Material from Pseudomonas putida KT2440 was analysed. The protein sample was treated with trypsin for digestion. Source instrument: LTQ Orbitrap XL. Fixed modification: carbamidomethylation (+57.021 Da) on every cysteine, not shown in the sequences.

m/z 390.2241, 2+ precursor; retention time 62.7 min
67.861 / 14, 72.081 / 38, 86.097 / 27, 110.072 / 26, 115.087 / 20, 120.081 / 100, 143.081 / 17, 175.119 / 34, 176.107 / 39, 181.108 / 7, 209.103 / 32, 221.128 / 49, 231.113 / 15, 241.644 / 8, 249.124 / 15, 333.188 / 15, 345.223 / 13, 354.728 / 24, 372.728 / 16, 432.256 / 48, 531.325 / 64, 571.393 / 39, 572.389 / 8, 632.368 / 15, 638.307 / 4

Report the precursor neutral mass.
Neutral mass: 778.434 Da; formula: (m/z − 1.00728) × 2.

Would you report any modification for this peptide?
No modification to report.

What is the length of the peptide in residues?
7 residues long.

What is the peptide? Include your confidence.
FTVVASR (confidence 99%)

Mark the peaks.
175.119 [y1+ +R], 333.188 [y3+ +AS], 432.256 [y4+ +V], 531.325 [y5+ +V], 632.368 [y6+ +T], 249.124 [b2+ +FT], 231.113 [b2-H2O+], 221.128 [a2+], 72.081 [imm V], 120.081 [imm F]

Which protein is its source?
3'(2'),5'-bisphosphate nucleotidase CysQ (cysQ, Q88R73), residues 154 to 160.

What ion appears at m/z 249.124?
At m/z 249.124: b2+, corresponding to the first 2 residues (FT), charge 1+.